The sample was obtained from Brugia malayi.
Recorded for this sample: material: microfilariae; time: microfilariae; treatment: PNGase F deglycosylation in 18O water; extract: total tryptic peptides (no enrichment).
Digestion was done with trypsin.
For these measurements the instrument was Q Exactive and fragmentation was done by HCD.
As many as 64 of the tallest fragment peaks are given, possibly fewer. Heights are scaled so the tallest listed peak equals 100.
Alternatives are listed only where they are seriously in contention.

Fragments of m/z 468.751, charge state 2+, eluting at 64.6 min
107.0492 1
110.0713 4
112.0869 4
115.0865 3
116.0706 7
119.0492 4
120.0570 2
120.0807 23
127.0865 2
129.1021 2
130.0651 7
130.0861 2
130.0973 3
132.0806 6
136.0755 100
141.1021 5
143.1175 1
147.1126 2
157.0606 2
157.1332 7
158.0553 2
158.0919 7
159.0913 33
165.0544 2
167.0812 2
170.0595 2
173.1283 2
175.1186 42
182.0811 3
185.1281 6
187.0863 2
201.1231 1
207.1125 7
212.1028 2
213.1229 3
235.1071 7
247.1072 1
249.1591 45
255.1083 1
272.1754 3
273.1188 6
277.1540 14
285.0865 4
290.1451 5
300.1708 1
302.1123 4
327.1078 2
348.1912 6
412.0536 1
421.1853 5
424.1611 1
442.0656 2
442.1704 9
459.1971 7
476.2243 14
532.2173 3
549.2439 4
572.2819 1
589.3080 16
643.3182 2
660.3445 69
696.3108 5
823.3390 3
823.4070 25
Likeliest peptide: IYALWDR (prob. 0.99)
Molecular formula: C45H65N11O11; Calculated monoisotopic mass: 935.4865 Da; Protein match: BMA-HSR-9, isoform c (Bma-hsr-9, A0A1P6C612); Measured neutral mass: 935.487 Da
Identified fragments:
107.0492 1 unknown
110.0713 4 unknown
112.0869 4 immonium R-NH3
115.0865 3 unknown
116.0706 7 unknown
119.0492 4 unknown
120.0570 2 unknown
120.0807 23 unknown
127.0865 2 unknown
129.1021 2 unknown
130.0651 7 unknown
130.0861 2 unknown
130.0973 3 unknown
132.0806 6 unknown
136.0755 100 immonium Y
141.1021 5 unknown
143.1175 1 unknown
147.1126 2 unknown
157.0606 2 unknown
157.1332 7 internal-AL-CO
158.0553 2 unknown
158.0919 7 y(1)-NH3
159.0913 33 immonium W
165.0544 2 unknown
167.0812 2 unknown
170.0595 2 unknown
173.1283 2 unknown
175.1186 42 y(1)
182.0811 3 unknown
185.1281 6 internal-AL
187.0863 2 unknown
201.1231 1 unknown
207.1125 7 internal-YA-CO
212.1028 2 unknown
213.1229 3 unknown
235.1071 7 internal-YA
247.1072 1 unknown
249.1591 45 a(2)
255.1083 1 unknown
272.1754 3 internal-LW-CO
273.1188 6 y(2)-NH3
277.1540 14 b(2)
285.0865 4 unknown
290.1451 5 y(2)
300.1708 1 internal-LW
302.1123 4 internal-WD
327.1078 2 unknown
348.1912 6 b(3)
412.0536 1 unknown
421.1853 5 unknown
424.1611 1 unknown
442.0656 2 unknown
442.1704 9 unknown
459.1971 7 y(3)-NH3
476.2243 14 y(3)
532.2173 3 unknown
549.2439 4 unknown
572.2819 1 y(4)-NH3
589.3080 16 y(4)
643.3182 2 y(5)-NH3
660.3445 69 y(5)
696.3108 5 unknown
823.3390 3 unknown
823.4070 25 y(6)